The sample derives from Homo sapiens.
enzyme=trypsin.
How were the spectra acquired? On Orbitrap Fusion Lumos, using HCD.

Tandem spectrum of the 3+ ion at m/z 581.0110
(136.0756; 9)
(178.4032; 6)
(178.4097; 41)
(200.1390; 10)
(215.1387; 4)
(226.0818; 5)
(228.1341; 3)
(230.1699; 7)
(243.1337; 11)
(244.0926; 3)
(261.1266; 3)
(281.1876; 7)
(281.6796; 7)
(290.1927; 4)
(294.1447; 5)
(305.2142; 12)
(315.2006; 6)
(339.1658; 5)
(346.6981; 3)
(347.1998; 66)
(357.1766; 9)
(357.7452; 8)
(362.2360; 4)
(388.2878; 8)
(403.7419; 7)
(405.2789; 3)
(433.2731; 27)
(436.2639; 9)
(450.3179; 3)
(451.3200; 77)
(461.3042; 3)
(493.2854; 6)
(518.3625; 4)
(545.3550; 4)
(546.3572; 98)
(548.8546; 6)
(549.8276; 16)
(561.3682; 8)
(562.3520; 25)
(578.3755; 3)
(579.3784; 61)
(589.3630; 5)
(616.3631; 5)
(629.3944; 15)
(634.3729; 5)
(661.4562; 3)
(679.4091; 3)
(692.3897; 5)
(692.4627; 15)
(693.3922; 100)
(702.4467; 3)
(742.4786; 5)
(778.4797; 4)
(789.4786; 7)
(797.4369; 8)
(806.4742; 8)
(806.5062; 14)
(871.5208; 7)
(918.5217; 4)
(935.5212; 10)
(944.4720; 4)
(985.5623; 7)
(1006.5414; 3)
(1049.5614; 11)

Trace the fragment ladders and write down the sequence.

A neutral mass of 1740.011 Da follows from the precursor at m/z 581.0110 with charge 3+.

y ions, from the C-terminus, starting at water plus a proton (19.018):
y1 451.3200: +432.3022 = K(+304.21)
y2 579.3784: +128.0584 = Q
y3 692.4627: +113.0843 = L/I
y4 806.5062: +114.0435 = N
Remaining mass between the last y ion and MH+: 934.51 = an open gap

With a proton (1.007) as the starting point, the b ladder from the N-terminus reads:
b1 362.2360: +361.2287 = G with the terminal +304.21
b2 433.2731: +71.0371 = A
b3 546.3572: +113.0841 = L/I
b4 693.3922: +147.0350 = M(+15.99)
b5 806.4742: +113.0820 = L/I
b6 935.5212: +129.0470 = E
b7 1049.5614: +114.0402 = N
Between the last b ion and the whole peptide (MH+ - H2O): 673.45 = an open gap

Matched peptide: [TMTpro]-GALM[Oxidation]LENLQK[TMTpro]. Calculated mass: 1740.010 Da. The steps do not tell L from I, so the letters chosen there are not shown by the ladders.

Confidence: 0.99
Assigned peaks: 200.1390 NL-CO internal, 215.1387 LE-CO internal, 226.0818 EN-H2O internal, 228.1341 NL internal, 243.1337 LE internal, 244.0926 EN internal, 261.1266 LM[Oxidation] internal, 281.6796 y2-NH3++, 290.1927 y2++, 305.2142 cleaved tag, 339.1658 LEN-H2O internal, 357.1766 LEN internal, 362.2360 b1+, 405.2789 a2+, 433.2731 b2+, 451.3200 y1+, 518.3625 a3+, 546.3572 b3+, 561.3682 y2-H2O+, 562.3520 y2-NH3+, 579.3784 y2+, 629.3944 b4-CH4SO+, 692.4627 y3+, 693.3922 b4+, 742.4786 b5-CH4SO+, 778.4797 a5+, 789.4786 y4-NH3+, 806.4742 b5+, 806.5062 y4+, 871.5208 b6-CH4SO+, 918.5217 y5-NH3+, 935.5212 b6+, 985.5623 b7-CH4SO+, 1049.5614 b7+